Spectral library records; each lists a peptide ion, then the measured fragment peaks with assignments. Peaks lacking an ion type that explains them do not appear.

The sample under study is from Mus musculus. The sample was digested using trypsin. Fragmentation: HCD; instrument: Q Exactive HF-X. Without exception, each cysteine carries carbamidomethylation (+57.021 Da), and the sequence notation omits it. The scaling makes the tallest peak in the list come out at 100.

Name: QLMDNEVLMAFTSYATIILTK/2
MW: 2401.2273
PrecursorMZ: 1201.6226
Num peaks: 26
147.113 12 y1
214.155 29 a2
242.150 33 b2
248.160 20 y2
361.243 31 y3
373.190 18 b3
458.186 12 int DNEV
474.332 29 y4
488.215 13 b4
585.232 15 b5-NH3
713.284 15 b6-H2O
714.277 100 b6-NH3
731.302 20 b6
759.498 17 y7
813.340 38 b7-NH3
830.368 17 b7
922.568 13 y8
926.441 22 b8-NH3
1009.590 23 y9
1110.632 38 y10
1192.608 21 precursor-H2O 2+
1257.718 49 y11
1328.742 76 y12
1459.793 63 y13
1572.882 49 y14
1671.912 17 y15
Posterior probability: 99%

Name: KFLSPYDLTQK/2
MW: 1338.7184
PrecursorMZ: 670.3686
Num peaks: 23
101.072 11 imm(Q)
101.108 6 a1
120.081 12 imm(F)
129.103 100 y1-H2O
130.087 9 y1-NH3
136.076 21 imm(Y)
147.113 18 y1
173.129 9 int LS-CO
201.124 10 int LS
276.172 11 b2
371.245 8 b3-H2O
376.222 7 y3
389.255 9 b3
458.279 6 b4-H2O
476.291 8 b4
489.306 10 y4
604.336 6 y5
661.852 18 precursor-NH3 2+
851.433 10 b7
864.446 39 y7
951.479 31 y8
1064.565 31 y9
1211.634 21 y10
Posterior probability: 99%